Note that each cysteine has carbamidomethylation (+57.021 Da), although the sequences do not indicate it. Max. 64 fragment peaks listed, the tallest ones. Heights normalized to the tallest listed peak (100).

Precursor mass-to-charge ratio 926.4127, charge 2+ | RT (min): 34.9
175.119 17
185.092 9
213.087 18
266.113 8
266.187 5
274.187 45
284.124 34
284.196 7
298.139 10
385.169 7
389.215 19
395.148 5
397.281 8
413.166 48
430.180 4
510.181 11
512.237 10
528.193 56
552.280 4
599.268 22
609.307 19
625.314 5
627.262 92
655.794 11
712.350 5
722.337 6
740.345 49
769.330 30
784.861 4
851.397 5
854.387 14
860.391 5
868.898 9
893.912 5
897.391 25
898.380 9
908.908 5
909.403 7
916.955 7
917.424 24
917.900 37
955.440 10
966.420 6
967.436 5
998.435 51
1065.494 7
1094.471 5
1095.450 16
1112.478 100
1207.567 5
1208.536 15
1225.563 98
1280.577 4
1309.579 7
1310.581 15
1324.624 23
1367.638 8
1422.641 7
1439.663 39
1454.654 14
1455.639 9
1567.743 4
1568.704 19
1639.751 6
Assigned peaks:
* 175.12 = y1
* 274.19 = y2
* 389.22 = y3
* 552.28 = y4
* 769.33 = y6
* 897.39 = y7
* 998.44 = y8
* 1112.48 = y9
* 1225.56 = y10
* 1324.62 = y11
* 1439.66 = y12
* 1568.70 = y13
* 784.86 = y13++
* 1639.75 = y14
* 868.90 = y15++
* 213.09 = b2
* 284.12 = b3
* 413.17 = b4
* 528.19 = b5
* 627.26 = b6
* 740.35 = b7
* 854.39 = b8
* 955.44 = b9
* 1094.47 = y9-H2O
* 1095.45 = y9-NH3
* 1208.54 = y10-NH3
* 1422.64 = y12-NH3
* 860.39 = y15-NH3++
* 266.11 = b3-H2O
* 510.18 = b5-H2O
* 722.34 = b7-H2O
* 1065.49 = b10-H2O
* 185.09 = a2
* 385.17 = a4
* 599.27 = a6
* 712.35 = a7
* 917.90 = p-NH3++
* 298.14 = int(PAE)
* 512.24 = int(PAEDV)
Rank 1: DPAEDVLNTQCGYDVR
Est. probability: 99%
Runners-up: -
Formula: C76H118N22O30S | Theoretical neutral mass: 1850.8105 Da | Precursor mass error: +0.2 ppm | Intensity explained: 83% | Precursor neutral mass: 1850.811 Da | Order not fixed by the main ion series: C11-G12

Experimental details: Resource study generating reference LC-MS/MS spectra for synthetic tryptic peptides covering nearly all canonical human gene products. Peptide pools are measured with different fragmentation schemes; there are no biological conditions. Recorded for this sample: run type: standard. The method of fragmentation was HCD. The peptides are synthetic standards.